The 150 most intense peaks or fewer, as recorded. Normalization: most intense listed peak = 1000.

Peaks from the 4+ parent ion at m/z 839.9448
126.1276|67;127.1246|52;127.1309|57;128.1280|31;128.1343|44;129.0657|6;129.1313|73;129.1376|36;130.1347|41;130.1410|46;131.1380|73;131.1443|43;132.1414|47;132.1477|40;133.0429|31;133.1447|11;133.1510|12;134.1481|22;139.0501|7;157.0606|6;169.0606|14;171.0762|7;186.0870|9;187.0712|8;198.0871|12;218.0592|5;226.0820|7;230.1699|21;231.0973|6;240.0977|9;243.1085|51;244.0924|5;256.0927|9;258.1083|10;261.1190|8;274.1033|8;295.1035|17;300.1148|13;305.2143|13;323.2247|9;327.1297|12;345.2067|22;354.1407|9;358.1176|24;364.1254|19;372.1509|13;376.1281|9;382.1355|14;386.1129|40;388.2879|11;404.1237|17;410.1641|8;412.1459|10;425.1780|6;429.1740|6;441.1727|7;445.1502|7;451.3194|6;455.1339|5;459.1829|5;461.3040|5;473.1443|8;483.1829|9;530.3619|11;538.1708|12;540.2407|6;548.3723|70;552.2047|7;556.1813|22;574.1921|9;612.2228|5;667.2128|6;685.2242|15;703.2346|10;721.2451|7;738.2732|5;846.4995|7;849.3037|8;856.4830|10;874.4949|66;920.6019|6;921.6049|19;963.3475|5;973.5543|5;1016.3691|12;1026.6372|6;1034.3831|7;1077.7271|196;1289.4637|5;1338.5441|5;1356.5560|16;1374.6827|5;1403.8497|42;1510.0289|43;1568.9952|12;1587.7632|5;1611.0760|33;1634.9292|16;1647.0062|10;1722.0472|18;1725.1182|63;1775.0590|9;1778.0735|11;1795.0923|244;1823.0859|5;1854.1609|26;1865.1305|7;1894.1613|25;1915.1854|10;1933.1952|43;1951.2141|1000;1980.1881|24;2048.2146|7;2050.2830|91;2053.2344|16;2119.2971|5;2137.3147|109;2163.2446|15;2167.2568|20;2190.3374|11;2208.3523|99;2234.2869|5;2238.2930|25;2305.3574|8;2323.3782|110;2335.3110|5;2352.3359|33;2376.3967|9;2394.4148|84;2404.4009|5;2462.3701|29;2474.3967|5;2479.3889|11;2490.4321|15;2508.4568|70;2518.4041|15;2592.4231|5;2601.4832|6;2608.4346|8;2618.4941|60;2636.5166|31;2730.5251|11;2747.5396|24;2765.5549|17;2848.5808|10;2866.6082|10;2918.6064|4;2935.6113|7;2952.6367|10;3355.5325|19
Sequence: EGGC[Carbamidomethyl]STEQNADASVPENTK[TMTpro]PK[TMTpro]PK[TMTpro], probability 99%
Modified residues: carbamidomethylation on C4, a TMTpro tag on K19, a TMTpro tag on K21 and a TMTpro tag on K23; Elemental formula: C123[13C]21H237N33[15N]6O49S; Calculated monoisotopic mass: 3355.7500 Da; Mass error: +0.0 ppm; Matched intensity: 75%; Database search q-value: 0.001; Neutral mass: 3355.750 Da; Order not shown by the fragments: E1-G2, P20-K21
Fragment annotation:
mz,ion
1951.2141,y9
1077.7271,y4
2323.3782,y13
2137.3147,y11
2208.3523,y12
2050.2830,y10
2394.4148,y14
131.1380,reporter
129.1313,reporter
548.3723,y2
2508.4568,y15
126.1276,reporter
874.4949,int. PENTK[TMTpro]
1725.1182,y7
2618.4941,y16-H2O
127.1309,reporter
127.1246,reporter
243.1085,int. QN
132.1414,reporter
130.1410,reporter
128.1343,reporter
1510.0289,y5
1933.1952,y9-H2O
131.1443,reporter
130.1347,reporter
132.1477,reporter
386.1129,b4-H2O
129.1376,reporter
1611.0760,y6
128.1280,reporter
133.0429,immonium C(cam)
2636.5166,y16
1854.1609,y8
2747.5396,y17-H2O
134.1481,reporter
2765.5549,y17
404.1237,b4
2490.4321,y15-H2O
169.0606,b2-H2O
372.1509,int. EQN
305.2143,intact tag
1016.3691,b10-H2O
133.1510,reporter
2190.3374,y12-H2O
133.1447,reporter
530.3619,y2-H2O
2866.6082,y18
703.2346,b7-H2O
2848.5808,y18-H2O
258.1083,int. EQ
186.0870,int. NA
256.0927,int. DAS-H2O
376.1281,a4
574.1921,b6-H2O
354.1407,int. EQN-H2O
2376.3967,y14-H2O
240.0977,int. EQ-H2O
849.3037,b8
2305.3574,y13-H2O
274.1033,int. DAS
473.1443,b5-H2O
187.0712,b2
2935.6113,y19-H2O
226.0820,b3-H2O
721.2451,b7
1034.3831,b10
429.1740,int. QNAD
451.3194,y1
231.0973,int. TE
244.0924,b3
2119.2971,y11-H2O
218.0592,int. GC[Carbamidomethyl]
963.3475,b9
1289.4637,b13-H2O

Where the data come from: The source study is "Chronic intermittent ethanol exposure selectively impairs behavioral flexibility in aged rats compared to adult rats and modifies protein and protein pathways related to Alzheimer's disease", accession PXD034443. In terms of species, the sample is from Rattus norvegicus. The sample: material: hippocampus; time: young adult (8 weeks old at start); tmt mix: ethanol gavage and water gavage rats; fraction: 24. The protease used was trypsin. Instrument used: Q Exactive HF.